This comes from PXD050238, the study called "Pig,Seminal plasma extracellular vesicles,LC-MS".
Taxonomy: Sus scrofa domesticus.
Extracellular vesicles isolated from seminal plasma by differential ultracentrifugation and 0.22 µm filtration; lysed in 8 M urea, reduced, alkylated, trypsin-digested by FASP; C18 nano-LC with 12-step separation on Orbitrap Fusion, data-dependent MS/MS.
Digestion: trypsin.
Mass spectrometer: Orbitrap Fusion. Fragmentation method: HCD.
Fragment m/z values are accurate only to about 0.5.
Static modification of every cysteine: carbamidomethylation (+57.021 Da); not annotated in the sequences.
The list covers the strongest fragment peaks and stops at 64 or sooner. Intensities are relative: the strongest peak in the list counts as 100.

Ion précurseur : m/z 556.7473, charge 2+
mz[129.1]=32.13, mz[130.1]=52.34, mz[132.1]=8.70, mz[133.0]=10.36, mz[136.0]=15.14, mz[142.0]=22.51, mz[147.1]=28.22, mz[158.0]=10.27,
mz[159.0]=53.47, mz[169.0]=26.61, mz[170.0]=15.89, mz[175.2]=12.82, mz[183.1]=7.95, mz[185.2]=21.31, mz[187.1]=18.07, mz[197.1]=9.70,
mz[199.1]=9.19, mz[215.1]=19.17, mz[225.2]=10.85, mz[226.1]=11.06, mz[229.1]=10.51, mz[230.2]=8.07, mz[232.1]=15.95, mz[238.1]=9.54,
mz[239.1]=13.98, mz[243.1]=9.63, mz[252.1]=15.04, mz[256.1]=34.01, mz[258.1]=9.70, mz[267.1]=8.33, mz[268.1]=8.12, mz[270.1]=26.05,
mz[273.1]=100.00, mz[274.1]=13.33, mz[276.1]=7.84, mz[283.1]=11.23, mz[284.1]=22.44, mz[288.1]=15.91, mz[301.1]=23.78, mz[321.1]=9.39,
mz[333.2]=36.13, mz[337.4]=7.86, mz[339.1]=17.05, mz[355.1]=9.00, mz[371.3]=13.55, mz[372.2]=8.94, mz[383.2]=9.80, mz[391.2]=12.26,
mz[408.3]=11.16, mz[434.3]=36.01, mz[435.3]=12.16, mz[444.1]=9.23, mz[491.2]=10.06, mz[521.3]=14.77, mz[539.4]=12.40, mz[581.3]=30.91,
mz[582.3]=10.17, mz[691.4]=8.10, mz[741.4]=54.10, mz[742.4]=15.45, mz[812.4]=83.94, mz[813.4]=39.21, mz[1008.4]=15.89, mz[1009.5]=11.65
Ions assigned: 129.1 is y(1)-H2O, 130.1 is y(1)-NH3, 147.1 is y(1), 159.0 is Imm-W, 273.1 is a(2), 276.1 is y(2), 283.1 is b(2)-H2O, 284.1 is b(2)-NH3, 301.1 is b(2), 333.2 is y(3), 355.1 is b(3)-NH3, 371.3 is y(6)^2, 372.2 is b(3), 434.3 is y(4), 435.3 is y(4) M+1, 581.3 is y(5), 582.3 is y(5) M+1, 741.4 is y(6), 742.4 is y(6) M+1, 812.4 is y(7), 813.4 is y(7) M+1
ID: NWACFTGEK
Estimated confidence: almost certain
Mods: only the fixed ones | Chemical formula: C49H69N13O15S | Theoretical neutral mass: 1111.4757 Da | Intensity explained: 54% | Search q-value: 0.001